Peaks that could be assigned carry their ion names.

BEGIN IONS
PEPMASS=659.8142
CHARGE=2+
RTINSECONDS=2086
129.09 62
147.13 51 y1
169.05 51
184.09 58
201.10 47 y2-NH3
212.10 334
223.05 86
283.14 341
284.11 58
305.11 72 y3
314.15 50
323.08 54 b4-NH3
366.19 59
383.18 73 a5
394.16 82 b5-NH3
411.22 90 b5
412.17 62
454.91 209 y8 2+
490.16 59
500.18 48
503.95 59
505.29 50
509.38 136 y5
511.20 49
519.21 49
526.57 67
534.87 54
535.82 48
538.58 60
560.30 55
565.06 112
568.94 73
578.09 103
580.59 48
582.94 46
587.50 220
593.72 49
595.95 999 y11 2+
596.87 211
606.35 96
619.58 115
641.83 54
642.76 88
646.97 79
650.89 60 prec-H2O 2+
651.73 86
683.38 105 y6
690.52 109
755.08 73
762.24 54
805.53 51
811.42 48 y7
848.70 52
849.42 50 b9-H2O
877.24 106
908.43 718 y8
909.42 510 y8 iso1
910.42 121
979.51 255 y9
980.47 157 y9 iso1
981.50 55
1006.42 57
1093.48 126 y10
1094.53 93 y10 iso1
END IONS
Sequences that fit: {"GAPNAPQC[Propionamide]GFSAK": 0.75}

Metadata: Protease used: trypsin. Instrument: Orbitrap Fusion; fragmentation: HCD. Fragment tolerance: 0.5 m/z.